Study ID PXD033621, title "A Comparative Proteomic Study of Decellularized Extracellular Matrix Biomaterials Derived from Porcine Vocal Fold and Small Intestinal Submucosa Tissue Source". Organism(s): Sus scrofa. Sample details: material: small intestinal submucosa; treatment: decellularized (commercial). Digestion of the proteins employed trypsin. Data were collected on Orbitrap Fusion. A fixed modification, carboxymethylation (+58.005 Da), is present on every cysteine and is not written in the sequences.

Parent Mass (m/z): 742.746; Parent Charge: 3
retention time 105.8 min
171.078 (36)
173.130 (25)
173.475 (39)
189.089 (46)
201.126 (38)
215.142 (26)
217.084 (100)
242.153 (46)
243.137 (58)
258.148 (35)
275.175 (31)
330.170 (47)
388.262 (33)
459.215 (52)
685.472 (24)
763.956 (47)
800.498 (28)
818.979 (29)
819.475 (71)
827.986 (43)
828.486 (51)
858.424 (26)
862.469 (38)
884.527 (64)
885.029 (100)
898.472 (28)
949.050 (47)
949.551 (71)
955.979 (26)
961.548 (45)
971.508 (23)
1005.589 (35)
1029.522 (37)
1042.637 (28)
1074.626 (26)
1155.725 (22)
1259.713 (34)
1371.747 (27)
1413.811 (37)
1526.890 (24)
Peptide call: TDLEIQIEELNKDLALLQK
How sure: secure
Chemical formula: C98H168N24O34 | Explained intensity: 73% | Bonds covered: 12 of 18 | Measured neutral mass: 2225.216 Da
Fragment annotation:
189.089: a2
215.142: LE-CO internal
217.084: b2
242.153: IQ internal
243.137: LE internal
258.148: y2-NH3
275.175: y2
330.170: b3
388.262: y3
459.215: b4
685.472: y6
763.956: y13^2+
800.498: y7
818.979: y14-H2O^2+
819.475: y14-NH3^2+
827.986: y14^2+
828.486: y14^2+ 13C
884.527: y15^2+
885.029: y15^2+ 13C
949.050: y16^2+
949.551: y16^2+ 13C
1005.589: y17^2+
1042.637: y9
1155.725: y10
1413.811: y12
1526.890: y13